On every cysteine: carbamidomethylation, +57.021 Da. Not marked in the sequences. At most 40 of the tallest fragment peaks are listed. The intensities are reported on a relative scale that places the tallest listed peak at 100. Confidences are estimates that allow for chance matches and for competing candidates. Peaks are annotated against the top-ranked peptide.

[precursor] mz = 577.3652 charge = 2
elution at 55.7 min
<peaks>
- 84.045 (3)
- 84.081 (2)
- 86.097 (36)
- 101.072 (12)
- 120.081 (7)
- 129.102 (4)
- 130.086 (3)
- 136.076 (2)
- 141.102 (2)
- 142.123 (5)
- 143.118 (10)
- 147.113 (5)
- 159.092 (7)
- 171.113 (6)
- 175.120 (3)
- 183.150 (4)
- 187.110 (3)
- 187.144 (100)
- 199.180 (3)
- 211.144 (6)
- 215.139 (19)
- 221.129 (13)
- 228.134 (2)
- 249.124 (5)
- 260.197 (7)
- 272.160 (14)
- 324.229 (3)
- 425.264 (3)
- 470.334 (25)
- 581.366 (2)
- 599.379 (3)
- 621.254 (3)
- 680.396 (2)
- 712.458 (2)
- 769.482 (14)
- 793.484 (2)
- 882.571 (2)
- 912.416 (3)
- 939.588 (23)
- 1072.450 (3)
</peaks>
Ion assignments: 147.113 = y1+ | 260.197 = y2+ | 470.334 = y4+ | 599.379 = y5+ | 712.458 = y6+ | 769.482 = y7+ | 882.571 = y8+ | 939.588 = y9+ | 215.139 = b2+ | 272.160 = b3+ | 129.102 = y1-H2O+ | 130.086 = y1-NH3+ | 581.366 = y5-H2O+ | 187.144 = a2+ | 143.118 = IG-CO internal | 171.113 = IG internal | 183.150 = PI-CO internal | 211.144 = PI internal | 228.134 = GLG internal | 324.229 = PII internal | 84.045 = E-H2O immonium | 84.081 = K-NH3 immonium | 86.097 = L/I immonium
Proposed peptide: TIGLGLEPIIK (prob. 99%)
Elemental formula: C54H96N12O15
Error: +3.5 ppm
Intensity explained: 79%
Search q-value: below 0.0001
Neutral mass: 1152.716 Da
Residues the ladder does not order: T1-I2, P8-I9

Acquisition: The protease used was trypsin. Fragmentation | HCD.